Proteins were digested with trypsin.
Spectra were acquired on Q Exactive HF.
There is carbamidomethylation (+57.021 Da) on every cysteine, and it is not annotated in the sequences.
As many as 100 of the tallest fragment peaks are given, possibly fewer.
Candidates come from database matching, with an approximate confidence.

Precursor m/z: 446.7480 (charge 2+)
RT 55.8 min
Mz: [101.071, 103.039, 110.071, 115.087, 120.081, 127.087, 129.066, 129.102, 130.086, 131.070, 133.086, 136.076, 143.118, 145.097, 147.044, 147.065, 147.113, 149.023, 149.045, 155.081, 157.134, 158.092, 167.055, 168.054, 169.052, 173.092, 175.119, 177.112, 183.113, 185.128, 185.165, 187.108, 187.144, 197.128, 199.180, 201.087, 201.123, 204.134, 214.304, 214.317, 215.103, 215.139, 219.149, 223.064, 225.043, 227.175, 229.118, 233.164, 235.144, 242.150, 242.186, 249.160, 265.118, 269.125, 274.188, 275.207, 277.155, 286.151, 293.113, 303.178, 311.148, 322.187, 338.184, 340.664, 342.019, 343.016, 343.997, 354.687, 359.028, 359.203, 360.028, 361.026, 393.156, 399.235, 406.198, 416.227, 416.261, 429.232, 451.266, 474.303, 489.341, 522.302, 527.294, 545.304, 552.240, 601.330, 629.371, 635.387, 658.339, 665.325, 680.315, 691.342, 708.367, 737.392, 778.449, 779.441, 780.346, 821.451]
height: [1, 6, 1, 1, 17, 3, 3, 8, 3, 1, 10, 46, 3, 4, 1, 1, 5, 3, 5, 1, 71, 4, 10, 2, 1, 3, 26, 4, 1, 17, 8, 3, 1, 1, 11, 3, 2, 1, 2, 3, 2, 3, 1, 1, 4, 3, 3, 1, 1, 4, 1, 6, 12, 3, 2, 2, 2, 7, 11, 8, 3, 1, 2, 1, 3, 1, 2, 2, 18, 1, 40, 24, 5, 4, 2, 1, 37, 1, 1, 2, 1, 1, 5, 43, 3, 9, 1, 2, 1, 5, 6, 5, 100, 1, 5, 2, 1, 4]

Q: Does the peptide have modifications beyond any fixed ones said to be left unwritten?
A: No.

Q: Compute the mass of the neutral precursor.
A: 891.481 Da; that is (m/z − 1.00728) times 2.

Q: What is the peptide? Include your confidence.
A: ALYELQR [near certain, 99%]

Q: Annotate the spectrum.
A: immonium Q (101.071); immonium Y (136.076); a2 (157.134); y1-NH3 (158.092); y1 (175.119); b2 (185.128); internal LQ (242.150); internal LY-CO (249.160); internal YE-CO (265.118); internal LY (277.155); y2-NH3 (286.151); internal YE (293.113); y2 (303.178); y5 2+ (354.687); y3-NH3 (399.235); internal LYE (406.198); y3 (416.261); y4-H2O (527.294); y4 (545.304); y5-NH3 (691.342); y5 (708.367); y6 (821.451)